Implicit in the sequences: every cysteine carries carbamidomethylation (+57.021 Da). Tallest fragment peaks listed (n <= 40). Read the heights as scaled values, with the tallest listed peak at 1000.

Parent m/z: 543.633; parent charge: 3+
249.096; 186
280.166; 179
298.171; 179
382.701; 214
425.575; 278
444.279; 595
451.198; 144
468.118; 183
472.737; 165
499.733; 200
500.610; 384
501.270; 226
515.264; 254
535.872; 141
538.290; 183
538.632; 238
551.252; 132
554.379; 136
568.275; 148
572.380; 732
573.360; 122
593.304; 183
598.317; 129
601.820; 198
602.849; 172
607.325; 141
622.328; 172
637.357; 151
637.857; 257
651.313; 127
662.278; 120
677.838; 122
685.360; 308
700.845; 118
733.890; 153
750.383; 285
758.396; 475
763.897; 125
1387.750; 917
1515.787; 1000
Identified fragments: 1515.787 y13, 1387.750 y12, 572.380 y5, 444.279 y4, 758.396 y13²⁺, 685.360 b12²⁺, 593.304 b10²⁺, 637.357 y11²⁺, 662.278 b6-NH3
Sequence: IQNAHDLQHKPSIK, very likely, 90%
Elemental formula: C71H117N23O21 | Calculated mass: 1627.8794 Da | Intensity explained: 44% | Cleavages seen: 6 of 13 | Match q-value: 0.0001 | Residues whose order the peaks leave open: A4-H9, P11-S12, I13-K14

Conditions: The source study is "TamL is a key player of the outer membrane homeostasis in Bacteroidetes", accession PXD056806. The sample under study is from Flavobacterium johnsoniae. Experimental condition: medium: CYE medium. The digestion used trypsin. Analysis was carried out on timsTOF Pro.